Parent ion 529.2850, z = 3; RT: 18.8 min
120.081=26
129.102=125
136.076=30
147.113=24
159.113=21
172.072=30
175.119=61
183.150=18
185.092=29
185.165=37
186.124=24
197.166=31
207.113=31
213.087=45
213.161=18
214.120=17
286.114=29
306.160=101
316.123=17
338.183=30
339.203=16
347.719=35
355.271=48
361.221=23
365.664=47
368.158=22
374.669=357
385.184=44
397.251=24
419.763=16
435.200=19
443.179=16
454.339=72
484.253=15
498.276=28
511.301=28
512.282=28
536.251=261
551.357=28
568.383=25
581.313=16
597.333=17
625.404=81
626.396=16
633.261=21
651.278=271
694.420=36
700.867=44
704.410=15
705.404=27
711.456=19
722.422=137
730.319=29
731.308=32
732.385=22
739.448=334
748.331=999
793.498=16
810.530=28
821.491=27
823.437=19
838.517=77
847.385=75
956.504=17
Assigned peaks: 175.119: y1; 306.160: y2; 435.200: y3; 536.251: y4; 651.278: y5; 748.331: y6; 374.669: y6++; 355.271: b3; 454.339: b4; 568.383: b5; 625.404: b6; 739.448: b7; 838.517: b8; 419.763: b8++; 633.261: y5-H2O; 730.319: y6-H2O; 731.308: y6-NH3; 365.664: y6-H2O++; 551.357: b5-NH3; 722.422: b7-NH3; 361.221: b7-H2O++; 821.491: b8-NH3; 711.456: a7; 172.072: int(NG); 185.092: int(PD-CO); 185.165: int(LV-CO); 186.124: int(VN-CO); 213.087: int(PD); 213.161: int(LV); 214.120: int(VN); 286.114: int(NGN); 385.184: int(VNGN); 443.179: int(PDTE)
Best candidate: KILVNGNVPDTEMR
Confidence: firm, 99%
Formula: C67H116N20O22S; Error: +2.4 ppm; Share of listed intensity explained: 79%; Source protein: ABC transporter ATPase subunit (MMP0272, Q6M0J8); Species: Methanococcus maripaludis; Order taken from the database: K1-L3

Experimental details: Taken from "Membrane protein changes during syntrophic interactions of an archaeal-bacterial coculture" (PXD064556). Organisms in this study: Nitratidesulfovibrio vulgaris str. Hildenborough and Methanococcus maripaludis S2. Sample details: treatment: monoculture; material: whole cells; medium: CCMA medium, anaerobic, 37 °C; time: stationary phase. Proteins were subjected to digestion with trypsin. Spectra were recorded on Orbitrap Exploris 480 using HCD fragmentation.